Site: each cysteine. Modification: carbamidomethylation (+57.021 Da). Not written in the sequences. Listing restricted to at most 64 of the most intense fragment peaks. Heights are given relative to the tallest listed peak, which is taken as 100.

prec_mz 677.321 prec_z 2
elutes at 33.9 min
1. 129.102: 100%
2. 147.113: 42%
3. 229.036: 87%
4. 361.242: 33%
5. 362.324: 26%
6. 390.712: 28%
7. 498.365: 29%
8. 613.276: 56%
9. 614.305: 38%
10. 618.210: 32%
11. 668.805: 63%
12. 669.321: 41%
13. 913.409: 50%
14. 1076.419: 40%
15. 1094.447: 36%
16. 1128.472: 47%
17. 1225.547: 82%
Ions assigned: 147.113 = y1+ +K; 361.242 = y3+ +TI; 1128.472 = y9+; 1225.547 = y10+ +P; 613.276 = y10++; 1094.447 = b9+; 129.102 = y1-H2O+; 1076.419 = b9-H2O+; 668.805 = p-NH3++
Rank 1: KPCESDFETIK, probability 0.99
Modifications: only the fixed ones
Chemical formula: C58H92N14O21S
Intensity explained: 60%
Bonds covered: 5 of 10
Species: Homo sapiens

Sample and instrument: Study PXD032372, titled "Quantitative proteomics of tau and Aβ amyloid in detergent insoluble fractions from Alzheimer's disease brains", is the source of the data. Sampled organism(s): Homo sapiens. Sample conditions: material: frontal cortex; clinical group: Alzheimer's disease. enzyme=trypsin. The peptide ions were fragmented by HCD; the mass spectrometer was Orbitrap Eclipse.